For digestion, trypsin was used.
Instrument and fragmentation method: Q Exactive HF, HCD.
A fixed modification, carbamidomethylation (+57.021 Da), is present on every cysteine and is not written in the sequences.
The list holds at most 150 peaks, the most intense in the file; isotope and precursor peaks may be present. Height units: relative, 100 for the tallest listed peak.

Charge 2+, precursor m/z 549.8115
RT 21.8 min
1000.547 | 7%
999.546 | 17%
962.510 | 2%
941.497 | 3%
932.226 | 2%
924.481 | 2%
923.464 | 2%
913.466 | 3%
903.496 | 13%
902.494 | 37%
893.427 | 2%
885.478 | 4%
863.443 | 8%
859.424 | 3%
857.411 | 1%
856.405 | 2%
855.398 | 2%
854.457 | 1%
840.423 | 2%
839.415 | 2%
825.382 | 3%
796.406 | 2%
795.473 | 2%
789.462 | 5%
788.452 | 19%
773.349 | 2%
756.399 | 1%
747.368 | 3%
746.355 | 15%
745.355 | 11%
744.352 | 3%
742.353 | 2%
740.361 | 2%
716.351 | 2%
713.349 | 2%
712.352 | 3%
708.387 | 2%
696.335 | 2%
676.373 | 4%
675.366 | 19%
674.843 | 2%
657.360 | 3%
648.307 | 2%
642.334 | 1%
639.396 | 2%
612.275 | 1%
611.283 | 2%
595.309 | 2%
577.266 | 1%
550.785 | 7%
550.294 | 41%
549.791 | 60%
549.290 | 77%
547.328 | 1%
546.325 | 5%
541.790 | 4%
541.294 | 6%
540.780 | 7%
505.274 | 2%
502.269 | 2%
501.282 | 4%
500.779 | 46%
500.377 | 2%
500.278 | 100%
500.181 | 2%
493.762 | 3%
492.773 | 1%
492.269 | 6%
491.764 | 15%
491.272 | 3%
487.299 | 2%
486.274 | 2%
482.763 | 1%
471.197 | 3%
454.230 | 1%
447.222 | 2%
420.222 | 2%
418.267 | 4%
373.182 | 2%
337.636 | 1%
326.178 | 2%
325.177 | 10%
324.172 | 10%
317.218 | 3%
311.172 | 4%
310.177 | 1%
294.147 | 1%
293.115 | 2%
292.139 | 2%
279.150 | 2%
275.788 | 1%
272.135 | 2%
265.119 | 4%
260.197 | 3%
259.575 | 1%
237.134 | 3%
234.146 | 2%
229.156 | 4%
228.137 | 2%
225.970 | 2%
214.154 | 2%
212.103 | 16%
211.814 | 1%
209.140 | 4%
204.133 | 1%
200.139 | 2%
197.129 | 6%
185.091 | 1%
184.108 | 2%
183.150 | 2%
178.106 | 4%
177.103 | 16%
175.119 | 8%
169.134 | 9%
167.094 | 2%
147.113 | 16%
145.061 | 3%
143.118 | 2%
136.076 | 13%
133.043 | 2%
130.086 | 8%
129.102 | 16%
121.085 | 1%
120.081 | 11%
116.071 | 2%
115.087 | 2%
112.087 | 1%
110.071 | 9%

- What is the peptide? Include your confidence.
  - VPNLEQTGIK 99%

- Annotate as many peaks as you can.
  129.102 (y1-H2O), 130.086 (y1-NH3), 147.113 (y1), 169.134 (a2), 184.108 (internal-PN-CO), 197.129 (b2), 200.139 (internal-NL-CO), 212.103 (internal-PN), 228.137 (internal-NL), 260.197 (y2), 294.147 (b3-NH3), 311.172 (b3), 317.218 (y3), 418.267 (y4), 454.230 (internal-PNLE), 491.272 (y9-H2O^2), 491.764 (y9-NH3^2), 492.269 (y9-NH3^2 M+1), 492.773 (y9-NH3^2 M+2), 500.278 (y9^2), 500.779 (y9^2 M+1), 501.282 (y9^2 M+2), 541.294 (precursor-NH3^2), 546.325 (y5), 547.328 (y5 M+1), 657.360 (y6-H2O), 675.366 (y6), 676.373 (y6 M+1), 788.452 (y7), 789.462 (y7 M+1), 902.494 (y8), 903.496 (y8 M+1), 999.546 (y9), 1000.547 (y9 M+1)